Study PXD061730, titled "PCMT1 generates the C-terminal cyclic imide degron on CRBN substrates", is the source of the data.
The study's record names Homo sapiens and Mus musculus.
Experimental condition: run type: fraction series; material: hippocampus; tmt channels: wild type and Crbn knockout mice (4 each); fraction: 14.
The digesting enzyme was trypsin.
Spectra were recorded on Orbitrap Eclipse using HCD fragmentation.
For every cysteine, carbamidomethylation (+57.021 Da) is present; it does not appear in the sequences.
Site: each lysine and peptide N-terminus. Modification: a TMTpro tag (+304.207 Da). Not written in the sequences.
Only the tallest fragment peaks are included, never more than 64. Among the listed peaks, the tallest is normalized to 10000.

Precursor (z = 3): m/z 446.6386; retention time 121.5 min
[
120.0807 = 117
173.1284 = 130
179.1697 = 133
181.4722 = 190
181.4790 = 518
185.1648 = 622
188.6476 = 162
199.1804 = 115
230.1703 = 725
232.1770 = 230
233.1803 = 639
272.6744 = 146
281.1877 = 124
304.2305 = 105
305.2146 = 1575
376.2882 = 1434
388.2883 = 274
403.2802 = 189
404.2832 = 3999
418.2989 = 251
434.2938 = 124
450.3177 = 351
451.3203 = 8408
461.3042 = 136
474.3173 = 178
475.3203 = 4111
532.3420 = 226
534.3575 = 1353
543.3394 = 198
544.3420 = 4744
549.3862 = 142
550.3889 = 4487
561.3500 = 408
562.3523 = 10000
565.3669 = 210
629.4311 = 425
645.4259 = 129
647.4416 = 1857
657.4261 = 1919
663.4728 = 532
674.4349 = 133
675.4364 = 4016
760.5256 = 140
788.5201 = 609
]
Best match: VASLLVK (prob. 99%)
Molecular formula: C50[13C]14H114N10[15N]4O15
Calculated mass: 1336.8939 Da
Bonds covered: 6 of 6
Order not shown by the fragments: none
Assignments: b3 at 562.3523, y1 at 451.3203, b3-H2O at 544.3420, y2 at 550.3889, b2 at 475.3203, b4 at 675.4364, b1 at 404.2832, b4-H2O at 657.4261, a4 at 647.4416, intact tag at 305.2146, a1 at 376.2882, a3 at 534.3575, b5 at 788.5201, y3 at 663.4728, a5 at 760.5256, y1-NH3 at 434.2938